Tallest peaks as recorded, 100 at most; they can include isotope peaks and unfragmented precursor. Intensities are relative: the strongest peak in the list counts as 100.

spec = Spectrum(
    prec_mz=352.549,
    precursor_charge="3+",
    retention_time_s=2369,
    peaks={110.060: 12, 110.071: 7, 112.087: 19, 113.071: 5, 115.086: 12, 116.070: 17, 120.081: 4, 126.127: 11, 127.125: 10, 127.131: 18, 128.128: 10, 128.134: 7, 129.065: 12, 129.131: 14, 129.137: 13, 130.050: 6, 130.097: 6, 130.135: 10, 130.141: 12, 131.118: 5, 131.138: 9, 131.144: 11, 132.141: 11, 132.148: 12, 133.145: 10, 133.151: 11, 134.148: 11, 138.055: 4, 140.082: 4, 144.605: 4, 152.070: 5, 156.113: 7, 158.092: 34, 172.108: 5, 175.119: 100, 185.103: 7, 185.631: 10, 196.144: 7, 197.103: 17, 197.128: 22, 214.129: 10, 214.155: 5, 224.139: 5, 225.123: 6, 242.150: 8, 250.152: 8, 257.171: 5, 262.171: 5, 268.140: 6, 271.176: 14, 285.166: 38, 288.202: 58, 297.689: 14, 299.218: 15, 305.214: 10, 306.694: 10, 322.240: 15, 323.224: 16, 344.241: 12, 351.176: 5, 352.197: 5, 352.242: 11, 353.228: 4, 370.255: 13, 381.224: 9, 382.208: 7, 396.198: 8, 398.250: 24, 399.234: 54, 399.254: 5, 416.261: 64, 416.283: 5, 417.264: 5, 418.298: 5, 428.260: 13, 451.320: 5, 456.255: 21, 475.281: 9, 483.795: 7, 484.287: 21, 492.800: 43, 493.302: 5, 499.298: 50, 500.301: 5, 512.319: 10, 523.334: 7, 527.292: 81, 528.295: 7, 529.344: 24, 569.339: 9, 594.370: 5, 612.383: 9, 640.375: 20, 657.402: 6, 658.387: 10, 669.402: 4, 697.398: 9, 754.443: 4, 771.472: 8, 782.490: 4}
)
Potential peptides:
1. AGRLELQLR 99%
Mods: none
Formula: C45H82N16O13
Theoretical neutral mass: 1054.6247 Da
Explained intensity: 70%
Backbone bonds with an ion: 7 of 8
Organism: Homo sapiens
Order taken from the database: G2-R3
Labelled peaks:
175.12  y1
288.20  y2
144.61  y2^2
416.26  y3
529.34  y4
658.39  y5
771.47  y6
492.80  y8^2
285.17  b3
398.25  b4
527.29  b5
640.38  b6
158.09  y1-NH3
271.18  y2-NH3
399.23  y3-NH3
512.32  y4-NH3
754.44  y6-NH3
483.80  y8-H2O^2
484.29  y8-NH3^2
268.14  b3-NH3
381.22  b4-NH3
257.17  a3
370.26  a4
499.30  a5
612.38  a6
214.13  internal GR
214.16  internal LQ-CO
242.15  internal LQ
456.26  internal GRLE
112.09  Imm-R-NH3
126.13  tag reporter
127.13  tag reporter
127.13  tag reporter
128.13  tag reporter
128.13  tag reporter
129.13  tag reporter
129.14  tag reporter
130.14  tag reporter
130.14  tag reporter
131.14  tag reporter
131.14  tag reporter
132.14  tag reporter
132.15  tag reporter
133.15  tag reporter
133.15  tag reporter
134.15  tag reporter
399.25  b4 iso1
417.26  y3 iso1
493.30  y8^2 iso1
500.30  a5 iso1
528.30  b5 iso1

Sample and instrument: The biological source of the sample is Homo sapiens. Protease: trypsin. Data were collected with HCD fragmentation on Orbitrap Exploris 480.